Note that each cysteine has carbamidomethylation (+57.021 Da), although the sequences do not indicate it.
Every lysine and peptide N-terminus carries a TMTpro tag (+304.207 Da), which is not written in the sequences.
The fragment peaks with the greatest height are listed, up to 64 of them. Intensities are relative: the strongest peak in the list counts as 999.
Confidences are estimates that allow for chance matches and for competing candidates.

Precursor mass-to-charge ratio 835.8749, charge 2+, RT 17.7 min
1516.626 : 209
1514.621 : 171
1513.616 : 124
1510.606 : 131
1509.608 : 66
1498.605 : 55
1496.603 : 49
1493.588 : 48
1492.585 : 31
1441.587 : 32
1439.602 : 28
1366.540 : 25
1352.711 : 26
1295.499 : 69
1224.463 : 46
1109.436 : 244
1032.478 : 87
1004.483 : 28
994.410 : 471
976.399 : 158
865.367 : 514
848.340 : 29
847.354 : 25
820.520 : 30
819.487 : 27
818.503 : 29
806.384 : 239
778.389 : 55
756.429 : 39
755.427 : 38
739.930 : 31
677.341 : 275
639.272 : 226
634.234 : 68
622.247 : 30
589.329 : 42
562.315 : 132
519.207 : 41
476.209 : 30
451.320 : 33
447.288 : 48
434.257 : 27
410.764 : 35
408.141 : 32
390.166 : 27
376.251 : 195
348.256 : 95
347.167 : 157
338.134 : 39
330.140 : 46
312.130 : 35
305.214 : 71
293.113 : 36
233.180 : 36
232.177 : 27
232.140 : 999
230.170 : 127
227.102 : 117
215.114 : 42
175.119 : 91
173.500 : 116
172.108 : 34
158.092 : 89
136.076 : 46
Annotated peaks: y1 at 175.119; y2 at 232.140; y3 at 347.167; y4 at 476.209; y5 at 639.272; y7 at 865.367; y8 at 994.410; y9 at 1109.436; y10 at 1224.463; y11 at 1295.499; b1 at 376.251; b2 at 447.288; b3 at 562.315; b4 at 677.341; b5 at 806.384; b7 at 1032.478; b10 at 1439.602; y1-NH3 at 158.092; y2-NH3 at 215.114; y3-NH3 at 330.140; y5-NH3 at 622.247; y7-H2O at 847.354; y7-NH3 at 848.340; y8-H2O at 976.399; a1 at 348.256; a5 at 778.389; a7 at 1004.483; internal-EP at 227.102; internal-EY at 293.113; internal-PEY at 390.166; internal-YED at 408.141; internal-EPEY at 519.207; internal-PEYED at 634.234; imm. Y at 136.076; intact tag at 305.214
Candidates: {"AADDEPEYEDGR": "almost certain, 99%"}
Mods: only the fixed ones | Elemental formula: C63[13C]7H104N16[15N]2O29 | Calculated monoisotopic mass: 1669.7392 Da | From protein: DNA (cytosine-5)-methyltransferase 3A (Dnmt3a, Q1LZ53) | Protein's organism: Rattus norvegicus | Observed mass: 1669.735 Da | Residues the ladder does not order: P6-E7

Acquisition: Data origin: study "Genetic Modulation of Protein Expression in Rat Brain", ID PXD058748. The sample is from Rattus norvegicus. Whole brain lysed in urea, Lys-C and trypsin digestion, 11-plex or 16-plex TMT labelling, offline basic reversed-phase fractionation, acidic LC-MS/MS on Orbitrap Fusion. Sample details: material: whole brain. Proteins were digested with trypsin. Run on Orbitrap Fusion, fragmented with HCD.